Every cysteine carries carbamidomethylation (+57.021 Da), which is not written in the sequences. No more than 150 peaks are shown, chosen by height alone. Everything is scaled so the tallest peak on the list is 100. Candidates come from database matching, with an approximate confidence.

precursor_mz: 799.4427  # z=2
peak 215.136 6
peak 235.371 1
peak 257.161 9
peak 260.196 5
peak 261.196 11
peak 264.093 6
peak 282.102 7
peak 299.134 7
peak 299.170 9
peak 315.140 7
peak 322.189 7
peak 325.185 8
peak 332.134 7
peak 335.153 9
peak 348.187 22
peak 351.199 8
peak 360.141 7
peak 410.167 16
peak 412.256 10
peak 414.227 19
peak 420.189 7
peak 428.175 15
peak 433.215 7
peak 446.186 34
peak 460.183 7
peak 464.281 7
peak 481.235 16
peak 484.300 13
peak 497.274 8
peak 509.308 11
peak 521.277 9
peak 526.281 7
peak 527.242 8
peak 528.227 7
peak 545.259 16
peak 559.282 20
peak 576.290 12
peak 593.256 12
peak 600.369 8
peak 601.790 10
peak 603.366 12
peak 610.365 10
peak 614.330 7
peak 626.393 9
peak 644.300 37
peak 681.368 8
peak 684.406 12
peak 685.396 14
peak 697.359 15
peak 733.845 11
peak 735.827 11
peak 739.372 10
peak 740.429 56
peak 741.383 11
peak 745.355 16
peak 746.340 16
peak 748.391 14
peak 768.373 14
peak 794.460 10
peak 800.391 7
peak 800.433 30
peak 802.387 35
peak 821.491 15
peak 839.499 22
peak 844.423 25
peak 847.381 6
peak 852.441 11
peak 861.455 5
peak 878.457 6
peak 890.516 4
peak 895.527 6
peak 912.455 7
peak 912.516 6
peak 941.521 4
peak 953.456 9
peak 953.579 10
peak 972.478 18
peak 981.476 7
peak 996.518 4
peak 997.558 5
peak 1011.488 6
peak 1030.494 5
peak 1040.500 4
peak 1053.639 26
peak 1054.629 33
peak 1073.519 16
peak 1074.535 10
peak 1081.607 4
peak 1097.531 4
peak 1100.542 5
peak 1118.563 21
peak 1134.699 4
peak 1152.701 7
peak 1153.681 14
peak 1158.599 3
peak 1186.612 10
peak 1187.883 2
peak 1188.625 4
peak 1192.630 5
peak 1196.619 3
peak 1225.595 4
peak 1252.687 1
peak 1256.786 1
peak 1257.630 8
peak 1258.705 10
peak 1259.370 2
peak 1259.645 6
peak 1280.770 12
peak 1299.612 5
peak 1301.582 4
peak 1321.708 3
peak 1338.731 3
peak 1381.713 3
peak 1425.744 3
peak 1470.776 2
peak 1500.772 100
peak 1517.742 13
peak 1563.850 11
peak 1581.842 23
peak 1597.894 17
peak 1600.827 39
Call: ETSQVTLVHTEILK
How sure: 99%
Chemical formula: C70H120N18O24
Monoisotopic mass: 1596.8723 Da
Error: -0.9 ppm
Cleavages seen: 9 of 13
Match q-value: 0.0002
Taxon: Homo sapiens
Observed mass: 1596.871 Da
Order not fixed by the main ion series: E1-T2, T6-L7, T10-E11, L13-K14
Peak labels:
y2: 260.196
b4-H2O: 428.175
b4: 446.186
b5-H2O: 527.242
b5-NH3: 528.227
b5: 545.259
y5: 603.366
y12++: 684.406
y6: 740.429
b7-H2O: 741.383
y7-H2O: 821.491
y7: 839.499
y9: 1053.639
y10-H2O: 1134.699
y10: 1152.701
b11: 1225.595
y11: 1280.770

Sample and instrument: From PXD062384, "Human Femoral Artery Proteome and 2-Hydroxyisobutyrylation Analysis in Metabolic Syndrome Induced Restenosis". Source species: Homo sapiens. Protease used: trypsin. Spectra from timsTOF Pro. Charge deconvolution was applied to those fragments whose charge was readable.